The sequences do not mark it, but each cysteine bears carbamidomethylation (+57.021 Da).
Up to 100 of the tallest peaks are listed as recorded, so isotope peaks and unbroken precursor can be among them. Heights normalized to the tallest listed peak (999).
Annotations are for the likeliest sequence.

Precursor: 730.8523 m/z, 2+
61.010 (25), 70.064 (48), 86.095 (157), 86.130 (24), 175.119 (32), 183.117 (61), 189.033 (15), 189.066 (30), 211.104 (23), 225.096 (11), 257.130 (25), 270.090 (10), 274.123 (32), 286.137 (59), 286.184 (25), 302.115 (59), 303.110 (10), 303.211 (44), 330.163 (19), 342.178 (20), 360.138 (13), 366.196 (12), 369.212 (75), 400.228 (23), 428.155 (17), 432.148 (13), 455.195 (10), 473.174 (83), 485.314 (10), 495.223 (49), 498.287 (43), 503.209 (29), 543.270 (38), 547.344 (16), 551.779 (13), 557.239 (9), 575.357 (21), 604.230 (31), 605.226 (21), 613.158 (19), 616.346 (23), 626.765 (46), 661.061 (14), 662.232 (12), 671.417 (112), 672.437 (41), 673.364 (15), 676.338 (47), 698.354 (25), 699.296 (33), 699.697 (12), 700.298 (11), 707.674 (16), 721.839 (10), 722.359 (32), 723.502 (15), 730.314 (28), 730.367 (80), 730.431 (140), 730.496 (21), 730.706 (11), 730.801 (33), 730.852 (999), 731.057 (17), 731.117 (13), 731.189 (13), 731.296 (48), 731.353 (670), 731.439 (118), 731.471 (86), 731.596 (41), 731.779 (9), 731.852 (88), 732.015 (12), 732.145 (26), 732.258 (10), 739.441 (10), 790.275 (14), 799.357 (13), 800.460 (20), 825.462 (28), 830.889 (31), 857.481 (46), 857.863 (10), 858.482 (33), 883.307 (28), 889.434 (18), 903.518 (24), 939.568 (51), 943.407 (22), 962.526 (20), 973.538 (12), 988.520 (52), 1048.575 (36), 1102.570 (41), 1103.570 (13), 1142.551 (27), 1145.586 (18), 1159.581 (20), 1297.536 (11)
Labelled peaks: 730.852 -> prec++, 86.095 -> Imm-L/I, 671.417 -> y(6), 473.174 -> b(4), 369.212 -> internal PASL, 302.115 -> b(2), 988.520 -> y(9), 70.064 -> Imm-P, 857.481 -> y(8), 303.211 -> y(2), 1102.570 -> y(10), 543.270 -> y(10)-NH3++, 858.482 -> y(8) M+1, 274.123 -> a(2), 175.119 -> y(1), 604.230 -> b(5), 1142.551 -> y(11)-NH3, 286.184 -> y(2)-NH3, 1159.581 -> y(11), 800.460 -> y(7), 189.033 -> b(1), 790.275 -> b(7), 551.779 -> y(10)++, 1103.570 -> y(10) M+1, 303.110 -> internal GNM, 721.839 -> prec-H2O++, 485.314 -> y(4)-H2O
Possible peptides: {"[Formyl]-CIGNMGEPASLKR": "90%"}
Mass error: -0.8 ppm | Intensity explained: 43% | Bond coverage: 9 of 12 | Precursor neutral mass: 1459.690 Da | Order not shown by the fragments: P8-L11

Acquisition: enzyme=trypsin. Spectra were acquired by CID fragmentation.